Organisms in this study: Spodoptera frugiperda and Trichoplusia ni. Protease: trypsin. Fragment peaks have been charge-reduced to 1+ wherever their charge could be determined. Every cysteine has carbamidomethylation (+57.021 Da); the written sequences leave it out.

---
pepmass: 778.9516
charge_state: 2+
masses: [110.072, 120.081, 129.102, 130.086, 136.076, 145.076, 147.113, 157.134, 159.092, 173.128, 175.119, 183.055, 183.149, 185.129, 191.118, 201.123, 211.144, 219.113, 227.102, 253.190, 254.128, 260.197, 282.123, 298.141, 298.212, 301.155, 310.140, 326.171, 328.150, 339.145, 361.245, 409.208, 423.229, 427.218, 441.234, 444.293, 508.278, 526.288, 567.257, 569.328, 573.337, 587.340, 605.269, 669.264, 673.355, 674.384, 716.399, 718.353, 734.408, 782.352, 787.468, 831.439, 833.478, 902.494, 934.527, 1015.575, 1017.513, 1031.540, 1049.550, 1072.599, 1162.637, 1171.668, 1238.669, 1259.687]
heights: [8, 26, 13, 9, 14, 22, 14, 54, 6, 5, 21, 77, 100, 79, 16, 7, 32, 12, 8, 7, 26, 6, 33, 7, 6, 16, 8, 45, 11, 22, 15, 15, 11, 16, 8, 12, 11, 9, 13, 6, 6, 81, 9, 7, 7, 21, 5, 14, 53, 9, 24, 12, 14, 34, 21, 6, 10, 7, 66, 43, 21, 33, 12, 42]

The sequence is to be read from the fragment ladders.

Precursor m/z = 778.9516, charge = 2+, neutral mass = 1555.889 Da.

y ladder (C-terminus first), start = water + proton (19.018):
y1 147.113: +128.095 = K
y2 260.197: +113.084 = L/I
y3 361.245: +101.048 = T
y5 587.340: +226.095 = possibly E + P
y6 734.408: +147.068 = F
y7 833.478: +99.070 = V
y8 934.527: +101.049 = T
y9 1049.550: +115.023 = D
y10 1162.637: +113.087 = L/I
y11 1259.687: +97.050 = P
Mass difference, last y ion to MH+: 297.21 = a gap, left open

b series, read from the N-terminus, beginning at a proton (1.007):
b2 185.129: +184.122 = possibly A + L/I
b3 298.212: +113.083 = L/I

That gives <gap 184.122>LPLDTVF<gap 226.095>TLK; these steps do not settle the rest. L stands for leucine or isoleucine, which have the same mass.

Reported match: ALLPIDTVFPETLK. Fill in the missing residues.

- AL: calculated 184.121, observed 184.122
- PE: calculated 226.095, observed 226.095
Peptide mass: 1555.886 Da (calculated).

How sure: firm, 99%
Matched peaks:
y1 +K: 147.11
y2 +L: 260.20
y3 +T: 361.25
y5 +PE: 587.34
y6 +F: 734.41
y7 +V: 833.48
y8 +T: 934.53
y9 +D: 1049.55
y10 +I: 1162.64
y11 +P: 1259.69
b2 +AL: 185.13
b3 +L: 298.21
y1-H2O: 129.10
y1-NH3: 130.09
y5-H2O: 569.33
y6-H2O: 716.40
y9-H2O: 1031.54
a2: 157.13
int. PET-H2O: 310.14
int. PID: 326.17
int. PET: 328.15
int. PIDT: 427.22
int. PETL: 441.23
int. PIDTV: 526.29
int. PIDTVF: 673.36
immonium F: 120.08